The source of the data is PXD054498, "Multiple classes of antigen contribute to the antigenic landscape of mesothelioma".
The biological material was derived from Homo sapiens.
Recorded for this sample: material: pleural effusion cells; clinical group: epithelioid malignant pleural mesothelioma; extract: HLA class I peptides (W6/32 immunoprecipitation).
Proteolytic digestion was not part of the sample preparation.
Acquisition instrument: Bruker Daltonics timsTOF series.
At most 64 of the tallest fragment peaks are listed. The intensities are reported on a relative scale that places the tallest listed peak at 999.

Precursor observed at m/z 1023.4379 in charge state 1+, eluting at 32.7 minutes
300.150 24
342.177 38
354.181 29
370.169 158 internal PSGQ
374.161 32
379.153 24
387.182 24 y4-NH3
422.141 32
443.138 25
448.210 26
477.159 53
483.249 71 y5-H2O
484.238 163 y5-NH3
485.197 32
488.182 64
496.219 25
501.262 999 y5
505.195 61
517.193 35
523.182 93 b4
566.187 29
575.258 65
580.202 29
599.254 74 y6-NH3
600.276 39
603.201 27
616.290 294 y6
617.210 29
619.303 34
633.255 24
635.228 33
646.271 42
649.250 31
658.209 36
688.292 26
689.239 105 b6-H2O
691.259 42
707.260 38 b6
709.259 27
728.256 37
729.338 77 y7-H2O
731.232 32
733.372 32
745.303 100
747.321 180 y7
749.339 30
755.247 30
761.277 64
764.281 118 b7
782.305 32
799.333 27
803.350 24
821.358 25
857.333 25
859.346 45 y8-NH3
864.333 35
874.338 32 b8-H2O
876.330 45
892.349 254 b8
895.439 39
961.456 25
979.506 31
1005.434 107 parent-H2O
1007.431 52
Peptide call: FEMDPSGQL
Probability correct: 99%
Runners-up: none
Elemental formula: C44H66N10O16S
Matched intensity: 63%
Bonds covered: 6 of 8
Protein: Splicing factor 3B subunit 3 (SF3B3, Q15393)
Residues: 566-574
Observed mass: 1022.431 Da